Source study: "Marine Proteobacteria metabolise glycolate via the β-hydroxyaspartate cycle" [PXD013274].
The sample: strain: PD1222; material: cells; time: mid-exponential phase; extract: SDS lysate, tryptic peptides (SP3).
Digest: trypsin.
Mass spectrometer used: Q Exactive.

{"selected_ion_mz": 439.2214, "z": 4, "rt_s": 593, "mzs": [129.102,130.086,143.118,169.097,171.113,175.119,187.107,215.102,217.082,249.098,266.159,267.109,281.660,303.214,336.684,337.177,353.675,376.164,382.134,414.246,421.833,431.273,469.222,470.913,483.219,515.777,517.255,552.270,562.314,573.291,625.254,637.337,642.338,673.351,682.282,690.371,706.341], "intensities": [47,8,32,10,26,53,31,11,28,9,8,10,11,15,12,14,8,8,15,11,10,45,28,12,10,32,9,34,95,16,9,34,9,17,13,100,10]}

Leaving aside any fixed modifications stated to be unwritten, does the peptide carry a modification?
No, none.

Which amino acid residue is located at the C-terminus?
R, arginine.

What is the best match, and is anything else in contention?
VDEHKDGPSVQMQKR - almost certain

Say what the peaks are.
175.12 = y1, 187.11 = a2, 215.10 = b2, 249.10 = int(EH-H2O), 266.16 = int(HK), 267.11 = int(EH), 281.66 = y4++, 303.21 = y2, 337.18 = y5-NH3++, 382.13 = int(DEH), 414.25 = y3-NH3, 431.27 = y3, 470.91 = y12+++, 483.22 = b9++, 515.78 = y9++, 552.27 = y14+++, 562.31 = y4, 573.29 = y10++, 637.34 = y11++, 673.35 = y5-NH3, 690.37 = y5

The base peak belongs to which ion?
The ion observed at m/z 690.371 is y5. It represents the last 5 residues (QMQKR), charge 1+.